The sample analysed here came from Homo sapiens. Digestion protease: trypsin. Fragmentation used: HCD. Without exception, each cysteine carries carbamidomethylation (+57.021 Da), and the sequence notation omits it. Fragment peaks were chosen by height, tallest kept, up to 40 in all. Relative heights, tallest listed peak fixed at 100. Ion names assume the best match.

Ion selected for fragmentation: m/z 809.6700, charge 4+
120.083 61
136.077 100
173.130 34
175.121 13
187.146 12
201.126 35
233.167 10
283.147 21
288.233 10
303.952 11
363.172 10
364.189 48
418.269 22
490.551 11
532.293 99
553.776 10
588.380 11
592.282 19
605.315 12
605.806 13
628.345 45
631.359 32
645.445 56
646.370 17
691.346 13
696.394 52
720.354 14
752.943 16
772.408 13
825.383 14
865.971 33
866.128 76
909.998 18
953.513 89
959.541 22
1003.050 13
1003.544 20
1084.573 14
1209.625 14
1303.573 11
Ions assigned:
- 418.269: y4
- 588.380: y6
- 696.394: y14^2
- 752.943: y15^2
- 909.998: y18^2
- 953.513: y19^2
- 1003.050: y20^2
- 1084.573: y21^2
- 772.408: y22^3
- 866.128: y25^3
- 201.126: b2
- 364.189: b3
- 865.971: y17-17^2
- 173.130: a2
- 592.282: int. PPSFY
- 120.083: imm F
- 136.077: imm Y
- 1003.544: y20^2 iso1
Candidates: {"SIYFQPPSFYVSAQDLPHIENGGVAVLTGK picked at isotope +1": "80%", "SIYFQ(+0.98)PPSFYVSAQDLPHIENGGVAVLTGK": "10%"}
A deamidated peptide is hard to tell from a heavier isotope of the unmodified one.
Protein's organism: Homo sapiens